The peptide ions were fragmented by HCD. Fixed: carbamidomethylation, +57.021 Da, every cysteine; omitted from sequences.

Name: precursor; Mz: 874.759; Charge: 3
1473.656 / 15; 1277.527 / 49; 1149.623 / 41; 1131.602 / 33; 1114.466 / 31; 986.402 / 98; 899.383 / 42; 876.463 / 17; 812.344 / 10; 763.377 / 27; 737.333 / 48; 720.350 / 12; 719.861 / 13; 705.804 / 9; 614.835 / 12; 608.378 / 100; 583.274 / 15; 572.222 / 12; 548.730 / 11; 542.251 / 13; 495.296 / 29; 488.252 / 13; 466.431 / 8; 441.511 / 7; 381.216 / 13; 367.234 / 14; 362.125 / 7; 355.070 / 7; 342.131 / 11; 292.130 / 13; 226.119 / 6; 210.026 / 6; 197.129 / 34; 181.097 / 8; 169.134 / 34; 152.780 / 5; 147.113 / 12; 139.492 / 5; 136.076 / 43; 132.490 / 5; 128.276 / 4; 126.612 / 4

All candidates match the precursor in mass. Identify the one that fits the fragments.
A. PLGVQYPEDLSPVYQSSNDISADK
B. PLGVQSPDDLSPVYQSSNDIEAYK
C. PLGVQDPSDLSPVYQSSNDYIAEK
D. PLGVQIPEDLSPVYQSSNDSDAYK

Answer: D
The b and y ion matches total 3 for A, 4 for B, 3 for C and 14 for D.

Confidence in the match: 0.99
Labelled peaks:
  136.076 Y immonium
  147.113 y1+
  169.134 int PV-CO
  197.129 int PV
  292.130 int YQ
  342.131 int PED
  367.234 b4+
  381.216 y3+
  488.252 int PVYQ
  495.296 b5+
  542.251 int PEDLS
  548.730 y10-H2O++
  583.274 y5+
  608.378 b6+
  737.333 y13++
  812.344 y7+
  899.383 y8+
  986.402 y9+
  1114.466 y10+
  1131.602 b11-H2O+
  1149.623 b11+
  1277.527 y11+
  1473.656 y13+